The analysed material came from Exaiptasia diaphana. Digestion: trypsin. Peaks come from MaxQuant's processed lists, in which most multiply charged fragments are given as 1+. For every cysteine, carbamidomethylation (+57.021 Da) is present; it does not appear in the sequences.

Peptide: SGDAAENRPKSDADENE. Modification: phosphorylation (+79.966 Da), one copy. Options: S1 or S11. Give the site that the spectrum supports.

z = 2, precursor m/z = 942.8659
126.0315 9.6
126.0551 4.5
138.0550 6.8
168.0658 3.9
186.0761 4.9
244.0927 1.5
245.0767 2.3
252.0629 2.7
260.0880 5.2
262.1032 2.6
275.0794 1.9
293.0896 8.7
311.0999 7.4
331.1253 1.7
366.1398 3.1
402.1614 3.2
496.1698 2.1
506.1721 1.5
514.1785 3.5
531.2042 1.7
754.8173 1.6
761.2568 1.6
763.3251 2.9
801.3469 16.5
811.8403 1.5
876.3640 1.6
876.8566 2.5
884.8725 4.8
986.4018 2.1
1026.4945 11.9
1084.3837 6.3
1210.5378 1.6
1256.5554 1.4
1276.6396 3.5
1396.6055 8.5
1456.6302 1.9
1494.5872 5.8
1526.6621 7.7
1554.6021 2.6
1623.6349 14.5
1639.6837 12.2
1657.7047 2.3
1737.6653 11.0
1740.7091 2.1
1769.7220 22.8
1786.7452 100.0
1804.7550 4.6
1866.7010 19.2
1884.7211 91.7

The ion evidence from b8 at 801.3469, b10 at 1026.4945 and y9 at 1084.3837 matches a modified S11 and not a modification on S1. Modification site S11, peptide SGDAAENRPKS[+79.9663]DADENE.

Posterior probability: 0.99
Annotated peaks: 262.1032 y2; 506.1721 y4; 1084.3837 y9; 1554.6021 y13; 260.0880 b3; 331.1253 b4; 402.1614 b5; 531.2042 b6; 801.3469 b8; 1026.4945 b10; 1494.5872 b14; 1623.6349 b15; 1737.6653 b16; 244.0927 y2-H2O; 245.0767 y2-NH3; 761.2568 y7-H3PO4; 986.4018 y9-H3PO4; 1256.5554 y11-H3PO4; 1456.6302 y13-H3PO4; 1210.5378 b12-H3PO4; 1396.6055 b14-H3PO4; 763.3251 b15-H3PO4 2+; 1639.6837 b16-H3PO4; 1884.7211 p